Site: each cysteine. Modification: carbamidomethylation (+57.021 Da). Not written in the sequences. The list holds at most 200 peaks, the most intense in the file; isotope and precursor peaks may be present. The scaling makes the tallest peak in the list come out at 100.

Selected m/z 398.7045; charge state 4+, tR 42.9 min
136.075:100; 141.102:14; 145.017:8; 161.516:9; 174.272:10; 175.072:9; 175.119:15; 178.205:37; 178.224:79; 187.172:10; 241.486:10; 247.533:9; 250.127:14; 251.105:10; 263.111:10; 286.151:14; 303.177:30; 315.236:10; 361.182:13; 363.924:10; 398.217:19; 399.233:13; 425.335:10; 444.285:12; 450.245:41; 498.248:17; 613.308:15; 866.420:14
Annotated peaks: y1 +R = 175.119; y2 +Q = 303.177; y3 +F = 450.245; y4 +Y = 613.308; y2-NH3 = 286.151; imm Y = 136.075
Top candidate: SQHEK[GG]AALYFQR, 0.90
Modified residues: a diglycine remnant of ubiquitin on K5; Share of listed intensity explained: 38%; Bonds covered: 4 of 11; Species: Homo sapiens; Residues the ladder does not order: S1-L8

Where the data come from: The sample analysed here came from Homo sapiens. The proteins underwent trypsin digestion. Setup: Orbitrap Fusion Lumos, HCD.